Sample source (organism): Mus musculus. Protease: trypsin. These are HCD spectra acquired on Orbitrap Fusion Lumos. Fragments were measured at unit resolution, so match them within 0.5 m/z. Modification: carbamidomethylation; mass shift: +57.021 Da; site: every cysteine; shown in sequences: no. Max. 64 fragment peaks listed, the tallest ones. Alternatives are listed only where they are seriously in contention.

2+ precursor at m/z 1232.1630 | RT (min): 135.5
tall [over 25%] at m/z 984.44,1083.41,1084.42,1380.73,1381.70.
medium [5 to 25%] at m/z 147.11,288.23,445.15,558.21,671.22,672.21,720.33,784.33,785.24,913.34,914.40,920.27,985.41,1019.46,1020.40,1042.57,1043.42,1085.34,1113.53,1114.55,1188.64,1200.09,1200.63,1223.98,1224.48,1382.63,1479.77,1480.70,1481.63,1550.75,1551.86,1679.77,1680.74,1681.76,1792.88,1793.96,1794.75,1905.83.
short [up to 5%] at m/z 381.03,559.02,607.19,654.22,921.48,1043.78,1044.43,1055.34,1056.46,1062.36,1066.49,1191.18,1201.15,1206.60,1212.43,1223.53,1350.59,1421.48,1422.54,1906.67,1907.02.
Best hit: CM(+15.99)HLLLEAVPAVAPQTSILDLR
How sure: high
Modifications: oxidation on M2
Chemical formula: C108H183N29O32S2
Precursor mass error: +3.6 ppm
Explained intensity: 74%
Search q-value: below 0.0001
Taxon: Mus musculus
Ions assigned: 288.23: y2, 1042.57: y9, 1113.53: y10, 1380.73: y13, 1479.77: y14, 1550.75: y15, 1679.77: y16, 1792.88: y17, 445.15: b3, 558.21: b4, 671.22: b5, 784.33: b6, 913.34: b7, 984.44: b8, 1083.41: b9, 1350.59: b12, 654.22: b5-NH3, 1066.49: b9-NH3, 1055.34: a9, 559.02: b4 iso1, 672.21: b5 iso1, 785.24: b6 iso1, 914.40: b7 iso1, 985.41: b8 iso1, 1043.42: y9 iso1, 1084.42: b9 iso1, 1114.55: y10 iso1, 1381.70: y13 iso1, 1480.70: y14 iso1, 1551.86: y15 iso1, 1680.74: y16 iso1, 1793.96: y17 iso1